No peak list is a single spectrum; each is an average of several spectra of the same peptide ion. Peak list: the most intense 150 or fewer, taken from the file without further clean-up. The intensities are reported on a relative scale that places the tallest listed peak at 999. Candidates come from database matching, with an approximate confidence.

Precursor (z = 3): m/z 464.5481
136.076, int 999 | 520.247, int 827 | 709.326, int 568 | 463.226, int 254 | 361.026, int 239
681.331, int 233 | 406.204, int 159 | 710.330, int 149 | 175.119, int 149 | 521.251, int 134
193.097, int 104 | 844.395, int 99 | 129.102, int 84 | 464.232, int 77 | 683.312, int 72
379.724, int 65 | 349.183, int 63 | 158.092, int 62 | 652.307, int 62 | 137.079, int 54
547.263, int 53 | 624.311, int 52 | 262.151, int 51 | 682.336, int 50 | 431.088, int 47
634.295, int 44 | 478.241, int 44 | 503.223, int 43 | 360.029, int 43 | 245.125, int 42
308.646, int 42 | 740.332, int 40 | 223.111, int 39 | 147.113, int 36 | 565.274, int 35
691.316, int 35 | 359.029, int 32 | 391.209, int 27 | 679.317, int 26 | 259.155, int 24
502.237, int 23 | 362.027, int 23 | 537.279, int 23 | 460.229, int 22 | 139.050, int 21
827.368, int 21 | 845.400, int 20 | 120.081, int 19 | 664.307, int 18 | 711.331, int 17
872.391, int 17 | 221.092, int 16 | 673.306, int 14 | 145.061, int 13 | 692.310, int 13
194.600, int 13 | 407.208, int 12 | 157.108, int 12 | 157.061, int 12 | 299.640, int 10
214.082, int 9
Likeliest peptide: RFSSSSGYGGGSSR [very strong]
Chemical formula: C56H86N20O22
Calculated mass: 1390.6226 Da
Explained intensity: 81%
Backbone bonds with an ion: 10 of 13
From protein: Keratin, type I cytoskeletal 9 (KRT9, P35527)
Protein's organism: Homo sapiens
Order not fixed by the main ion series: R1-S3
Peak labels: 175.12: y1, 262.15: y2, 349.18: y3, 406.20: y4, 520.25: y6, 683.31: y7, 740.33: y8, 827.37: y9, 391.21: b3, 478.24: b4, 565.27: b5, 652.31: b6, 709.33: b7, 872.39: b8, 157.11: y1-H2O, 158.09: y1-NH3, 245.13: y2-NH3, 194.60: y4-H2O 2+, 223.11: y5-H2O 2+, 502.24: y6-H2O, 503.22: y6-NH3, 460.23: b4-H2O, 547.26: b5-H2O, 634.30: b6-H2O, 691.32: b7-H2O, 537.28: a5, 624.31: a6, 681.33: a7, 844.40: a8, 145.06: int. SG, 193.10: int. GY-CO, 221.09: int. GY, 120.08: imm(F), 136.08: imm(Y), 137.08: imm(Y) isotope, 407.21: y4 isotope, 521.25: y6 isotope, 682.34: a7 isotope, 692.31: b7-H2O isotope, 710.33: b7 isotope, 711.33: b7 2nd isotope, 845.40: a8 isotope

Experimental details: The sample derives from Homo sapiens. These are HCD spectra.